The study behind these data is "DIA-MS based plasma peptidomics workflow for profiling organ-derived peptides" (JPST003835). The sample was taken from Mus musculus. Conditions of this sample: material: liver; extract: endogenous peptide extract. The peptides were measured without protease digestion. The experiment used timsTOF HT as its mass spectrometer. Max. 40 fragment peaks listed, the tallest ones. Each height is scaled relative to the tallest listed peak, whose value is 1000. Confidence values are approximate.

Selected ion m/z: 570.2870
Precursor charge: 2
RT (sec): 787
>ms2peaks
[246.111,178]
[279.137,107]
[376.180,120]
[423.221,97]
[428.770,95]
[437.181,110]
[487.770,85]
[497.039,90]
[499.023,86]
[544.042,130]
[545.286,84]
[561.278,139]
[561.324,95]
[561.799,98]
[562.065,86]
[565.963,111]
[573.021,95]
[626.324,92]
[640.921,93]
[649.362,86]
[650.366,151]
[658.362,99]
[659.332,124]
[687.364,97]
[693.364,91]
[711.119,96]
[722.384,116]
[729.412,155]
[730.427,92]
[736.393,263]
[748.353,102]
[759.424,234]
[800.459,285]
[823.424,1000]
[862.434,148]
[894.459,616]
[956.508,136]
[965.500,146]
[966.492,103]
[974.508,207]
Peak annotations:
- 279.137: y2 +LM[Oxidation]
- 649.362: y5 +KEL
- 736.393: y6 +S
- 823.424: y7 +S
- 894.459: y8 +A
- 965.500: y9 +A
- 246.111: b3 +SSA
- 748.353: b8
- 974.508: b10 +LL
- 487.770: b10²⁺
- 759.424: y7-CH4SO
- 956.508: b10-H2O
- 561.278: p-H2O²⁺
Putative peptide: SSAASSKELLM[Oxidation]
Confidence: firm
Modifications: oxidation on M11
Chemical formula: C46H82N12O19S
Theoretical neutral mass: 1138.5540 Da
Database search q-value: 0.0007
Organism: Mus musculus